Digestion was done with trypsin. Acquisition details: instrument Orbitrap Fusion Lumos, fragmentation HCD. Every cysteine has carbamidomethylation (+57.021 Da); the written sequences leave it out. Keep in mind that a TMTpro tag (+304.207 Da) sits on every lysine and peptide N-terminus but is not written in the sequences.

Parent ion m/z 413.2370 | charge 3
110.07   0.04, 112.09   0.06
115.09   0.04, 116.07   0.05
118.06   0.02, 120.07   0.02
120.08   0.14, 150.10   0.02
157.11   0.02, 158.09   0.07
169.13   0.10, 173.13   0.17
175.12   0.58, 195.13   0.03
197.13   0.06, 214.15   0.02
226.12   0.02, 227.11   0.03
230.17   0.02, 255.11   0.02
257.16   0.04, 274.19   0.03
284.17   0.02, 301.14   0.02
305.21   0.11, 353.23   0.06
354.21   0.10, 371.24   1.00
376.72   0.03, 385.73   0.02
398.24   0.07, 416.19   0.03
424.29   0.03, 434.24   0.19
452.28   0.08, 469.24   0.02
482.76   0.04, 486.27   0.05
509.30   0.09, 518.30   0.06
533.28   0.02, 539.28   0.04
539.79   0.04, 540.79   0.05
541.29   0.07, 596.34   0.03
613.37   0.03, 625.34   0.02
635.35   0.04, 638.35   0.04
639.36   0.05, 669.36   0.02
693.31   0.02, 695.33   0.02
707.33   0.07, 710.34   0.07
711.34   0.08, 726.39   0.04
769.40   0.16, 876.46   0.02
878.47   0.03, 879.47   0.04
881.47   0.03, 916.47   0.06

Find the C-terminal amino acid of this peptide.
Arginine (R)

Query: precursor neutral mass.
A neutral mass of 1236.689 Da follows from (m/z − 1.00728) × 3.

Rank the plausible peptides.
FGSRDPVR
Conf.: near certain

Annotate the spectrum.
- 112.09: immonium R-NH3
- 120.08: immonium F
- 157.11: y(1)-H2O+
- 158.09: y(1)-NH3+
- 169.13: int(PV-CO)
- 175.12: y(1)+
- 197.13: int(PV)
- 257.16: y(2)-NH3+
- 274.19: y(2)+
- 305.21: tag ion
- 353.23: y(3)-H2O+
- 354.21: y(3)-NH3+
- 371.24: y(3)+
- 376.72: b(4)++
- 416.19: int(GSRD)
- 424.29: a(1)+
- 434.24: b(5)++
- 452.28: b(1)+
- 469.24: y(4)-NH3+
- 482.76: b(6)++
- 486.27: y(4)+
- 509.30: b(2)+
- 596.34: b(3)+
- 625.34: y(5)-NH3+
- 769.40: y(7)-NH3+

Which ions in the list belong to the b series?
b1, b2, b3, b4, b5 and b6.

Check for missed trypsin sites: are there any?
The peptide has 1, after R4.

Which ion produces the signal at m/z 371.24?
The m/z 371.24 peak is y(3)+, meaning the last 3 residues (PVR), charge 1+.

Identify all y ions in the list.
y1, y2, y3 and y4.